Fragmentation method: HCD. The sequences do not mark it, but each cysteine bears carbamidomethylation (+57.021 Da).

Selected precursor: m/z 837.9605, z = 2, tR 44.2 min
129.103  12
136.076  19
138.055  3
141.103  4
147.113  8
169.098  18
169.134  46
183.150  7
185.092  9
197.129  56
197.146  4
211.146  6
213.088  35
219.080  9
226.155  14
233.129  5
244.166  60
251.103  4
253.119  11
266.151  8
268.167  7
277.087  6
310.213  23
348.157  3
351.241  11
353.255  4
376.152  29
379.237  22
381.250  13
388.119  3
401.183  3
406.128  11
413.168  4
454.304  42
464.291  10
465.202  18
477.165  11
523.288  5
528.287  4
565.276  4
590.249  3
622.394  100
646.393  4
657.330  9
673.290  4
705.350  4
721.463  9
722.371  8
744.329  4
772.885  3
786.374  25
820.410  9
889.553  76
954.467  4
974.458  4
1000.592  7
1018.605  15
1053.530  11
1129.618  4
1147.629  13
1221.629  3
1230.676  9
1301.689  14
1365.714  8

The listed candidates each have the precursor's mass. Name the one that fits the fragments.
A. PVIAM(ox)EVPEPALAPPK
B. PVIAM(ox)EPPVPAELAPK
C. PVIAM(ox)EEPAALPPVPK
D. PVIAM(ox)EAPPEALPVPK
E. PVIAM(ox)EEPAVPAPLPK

It's E: PVIAM(ox)EEPAVPAPLPK.

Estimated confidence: 99%
Fragment annotation:
- 129.103: y1-18
- 141.103: internal PA-28
- 147.113: y1
- 169.098: internal PA
- 169.134: a2
- 183.150: internal PL-28
- 197.129: b2
- 211.146: internal PL
- 219.080: internal AM(ox)
- 226.155: y2-18
- 244.166: y2
- 266.151: internal PAP
- 268.167: internal PAV
- 277.087: internal M(ox)E
- 310.213: b3
- 353.255: a4
- 379.237: internal PAPL
- 381.250: b4
- 388.119: internal M(ox)EE-18
- 406.128: internal M(ox)EE
- 454.304: y4
- 464.291: b5-64
- 477.165: internal AM(ox)EE
- 528.287: b5
- 622.394: y6
- 657.330: b6
- 721.463: y7
- 722.371: b7-64
- 786.374: b7
- 889.553: y9
- 954.467: b9
- 1000.592: y10-18
- 1018.605: y10
- 1053.530: b10
- 1147.629: y11
- 1221.629: b12
- 1230.676: y12-64
- 1365.714: y13